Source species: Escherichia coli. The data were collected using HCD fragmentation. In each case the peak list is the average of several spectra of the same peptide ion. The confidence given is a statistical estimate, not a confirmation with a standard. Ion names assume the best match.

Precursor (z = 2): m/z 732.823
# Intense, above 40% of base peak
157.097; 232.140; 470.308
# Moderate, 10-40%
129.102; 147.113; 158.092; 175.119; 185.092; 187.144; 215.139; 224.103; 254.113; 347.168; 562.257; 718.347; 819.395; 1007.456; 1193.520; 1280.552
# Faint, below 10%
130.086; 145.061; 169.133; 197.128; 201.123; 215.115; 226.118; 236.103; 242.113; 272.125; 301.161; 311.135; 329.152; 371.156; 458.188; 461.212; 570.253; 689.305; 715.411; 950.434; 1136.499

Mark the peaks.
232.14  y2
157.10  a2
185.09  b2
1007.46  y10
175.12  y1
819.40  y8
718.35  y7
1280.55  y13
562.26  y5
347.17  y3
1193.52  y12
254.11  b3-H2O
158.09  y1-NH3
224.10  int PSG-H2O
950.43  y9
329.15  y3-H2O
371.16  int PSGE
272.13  b3
242.11  int PSG
458.19  b5
689.31  y14++
1136.50  y11
145.06  int SG
215.12  y2-NH3
311.14  b4-H2O
201.12  int VT
461.21  y4

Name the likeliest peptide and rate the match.
SPSGEGMTGVTNN(+0.98)GR
Estimated confidence: 0.99
Competing matches: none

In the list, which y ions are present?
y1, y2, y3, y4, y5, y7, y8, y9, y10, y11, y12, y13 and y14.

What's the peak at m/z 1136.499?
You are looking at y11 at m/z 1136.499, which corresponds to the last 11 residues (EGMTGVTNNGR), charge 1+.

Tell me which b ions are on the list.
b2, b3 and b5.